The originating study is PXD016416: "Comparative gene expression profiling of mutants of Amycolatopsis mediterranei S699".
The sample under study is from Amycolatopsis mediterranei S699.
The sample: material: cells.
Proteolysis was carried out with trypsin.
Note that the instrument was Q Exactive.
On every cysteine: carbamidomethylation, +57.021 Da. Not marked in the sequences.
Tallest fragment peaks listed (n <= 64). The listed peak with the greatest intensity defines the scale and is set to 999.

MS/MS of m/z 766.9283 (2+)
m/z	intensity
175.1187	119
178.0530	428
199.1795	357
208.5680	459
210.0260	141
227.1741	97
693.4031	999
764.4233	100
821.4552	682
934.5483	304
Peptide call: LIEDQLGAPPGPGLR (90%)
Monoisotopic mass: 1531.8358 Da | Error: +4.0 ppm | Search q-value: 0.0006 | Protein: SARP family transcriptional regulator fused with ATPase domain (RAM_41715, A0A9R0P5Z4) | Precursor neutral mass: 1531.842 Da | Order taken from the database: E3-Q5, G7-A8, P9-L14
What each peak is: y7 at 693.40, y9 at 821.46, a2 at 199.18, y10 at 934.55, y1 at 175.12, b2 at 227.17